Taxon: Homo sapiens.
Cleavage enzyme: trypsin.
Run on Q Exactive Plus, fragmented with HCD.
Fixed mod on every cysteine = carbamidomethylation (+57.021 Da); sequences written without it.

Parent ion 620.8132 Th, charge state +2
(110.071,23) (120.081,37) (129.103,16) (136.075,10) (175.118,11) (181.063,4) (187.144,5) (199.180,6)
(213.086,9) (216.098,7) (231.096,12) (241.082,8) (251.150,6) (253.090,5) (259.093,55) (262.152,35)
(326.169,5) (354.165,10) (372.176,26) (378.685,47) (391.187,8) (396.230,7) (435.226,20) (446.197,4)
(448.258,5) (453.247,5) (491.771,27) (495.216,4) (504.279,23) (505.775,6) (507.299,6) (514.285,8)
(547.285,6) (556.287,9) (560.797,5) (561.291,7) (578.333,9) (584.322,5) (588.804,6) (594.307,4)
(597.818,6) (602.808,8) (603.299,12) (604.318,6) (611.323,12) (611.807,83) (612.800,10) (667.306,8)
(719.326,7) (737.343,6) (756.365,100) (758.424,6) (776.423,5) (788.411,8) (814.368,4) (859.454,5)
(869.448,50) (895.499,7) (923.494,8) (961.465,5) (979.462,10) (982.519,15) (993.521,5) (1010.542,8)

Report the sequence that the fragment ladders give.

With a charge of 2+, the precursor at m/z 620.8132 amounts to 1239.612 Da as a neutral molecule.

y series read C-terminus first; origin at water plus a proton (19.018):
y1 175.118: +156.100 = R
y2 262.152: +87.034 = S
y3 391.187: +129.035 = E
y4 504.279: +113.092 = L/I
y6 756.365: +252.086 = a gap that could be D + H
y7 869.448: +113.083 = L/I
y8 982.519: +113.071 = L/I
Going from the last y ion to the whole peptide (MH+): 258.10 = tentatively E + E

Stepping through the b ions from the N-terminus, beginning from a proton (1.007):
b2 259.093: +258.086 = tentatively E + E
b3 372.176: +113.083 = L/I
b ion 737.343: +365.167 = a stretch of undetermined residues
b ion 979.462: +242.119 = a gap that could be E + L/I, or K + N, or N + Q
(MH+ - H2O) less the final b ion: 243.15 = a gap that could be R + S

Reading, N- to C-terminus: [258.086 Da]LL[252.086 Da]LESR (unresolved stretches are given as masses). Mass does not tell L from I, so L stands for either.

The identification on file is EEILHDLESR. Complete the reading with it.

EE accounts for the 258.086 gap (calc. 258.085).
HD accounts for the 252.086 gap (calc. 252.086).
Whole peptide: calculated 1239.610 Da, measured 1239.612.

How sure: 99%
Peaks accounted for:
110.07	Imm-H
175.12	y1
231.10	a2
241.08	b2-H2O
251.15	internal LH
253.09	internal HD
259.09	b2
262.15	y2
354.17	b3-H2O
372.18	b3
378.69	y6²⁺
391.19	y3
435.23	y7²⁺
491.77	y8²⁺
495.22	internal HDLE
504.28	y4
547.29	y9-H2O²⁺
556.29	y9²⁺
604.32	b5-H2O
611.81	precursor-H2O²⁺
719.33	b6-H2O
737.34	b6
756.37	y6
869.45	y7
961.47	b8-H2O
979.46	b8
982.52	y8